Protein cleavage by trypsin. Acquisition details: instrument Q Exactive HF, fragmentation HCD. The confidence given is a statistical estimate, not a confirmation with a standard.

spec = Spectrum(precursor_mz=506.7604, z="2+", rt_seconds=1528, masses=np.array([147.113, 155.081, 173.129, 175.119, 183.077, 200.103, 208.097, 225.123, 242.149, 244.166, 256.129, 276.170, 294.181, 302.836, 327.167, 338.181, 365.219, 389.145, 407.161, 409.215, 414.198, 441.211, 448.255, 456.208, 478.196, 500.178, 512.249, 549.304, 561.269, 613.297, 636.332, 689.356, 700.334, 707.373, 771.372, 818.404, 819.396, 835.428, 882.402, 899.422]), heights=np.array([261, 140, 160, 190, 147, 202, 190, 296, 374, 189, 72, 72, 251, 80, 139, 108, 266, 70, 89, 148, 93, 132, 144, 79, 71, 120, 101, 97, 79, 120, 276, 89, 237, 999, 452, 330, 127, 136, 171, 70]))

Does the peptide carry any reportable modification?
Yes, oxidation on M6.

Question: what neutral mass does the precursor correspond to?
Neutral mass: 1011.506 Da; formula: (m/z − 1.00728) × 2.

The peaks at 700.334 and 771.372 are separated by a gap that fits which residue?
With a residue mass of 71.037, alanine (A) matches the gap of 71.038.

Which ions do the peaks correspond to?
147.113 y1, 294.181 y2, 365.219 y3, 512.249 y4, 613.297 y5, 700.334 y6, 771.372 y7, 899.422 y8, 242.149 b2, 276.170 y2-H2O, 448.255 y4-CH4SO, 549.304 y5-CH4SO, 636.332 y6-CH4SO, 707.373 y7-CH4SO, 835.428 y8-CH4SO, 882.402 y8-NH3, 441.211 y8-H2O++, 225.123 b2-NH3, 407.161 int(ASTM[+15.9949])

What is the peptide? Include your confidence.
IQASTM[+15.9949]AFK, 99%

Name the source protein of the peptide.
Transgelin-2 (TAGLN2, P37802), residues 80 to 88.